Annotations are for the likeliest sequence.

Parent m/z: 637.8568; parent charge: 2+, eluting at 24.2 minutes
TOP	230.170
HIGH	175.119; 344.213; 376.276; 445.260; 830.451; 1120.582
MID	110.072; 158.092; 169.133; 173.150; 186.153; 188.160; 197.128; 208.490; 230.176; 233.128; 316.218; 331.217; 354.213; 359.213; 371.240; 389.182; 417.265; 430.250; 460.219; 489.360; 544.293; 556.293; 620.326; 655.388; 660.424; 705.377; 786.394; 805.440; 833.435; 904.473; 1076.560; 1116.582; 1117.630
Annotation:
158.092	y1-NH3
175.119	y1
230.170	cleaved tag
316.218	a1
344.213	b1
354.213	y3-NH3
371.240	y3
389.182	internal-PYQ
417.265	a2
445.260	b2
460.219	internal-PYQA
705.377	b4
805.440	a5
830.451	y7
833.435	b5
904.473	b6
Likeliest peptide: (tmt)-NTPYQAPVR
Est. probability: 0.99
Elemental formula: C54[13C]4H92N15[15N]O16
Monoisotopic mass: 1273.6982 Da
Matched intensity: 56%
Bonds covered: 6 of 8
Protein match: Nuclear pore complex protein Nup153 (NUP153, P49790)
Residues: 280-288
Stretches of unproven order: P3-Y4, P7-V8

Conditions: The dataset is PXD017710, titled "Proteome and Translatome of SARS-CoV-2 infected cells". The sample is from Homo sapiens. Conditions of this sample: run type: fraction series; material: cells; fraction: 3. Enzyme: trypsin. The mass spectrometer used was Q Exactive HF, with HCD as the fragmentation method.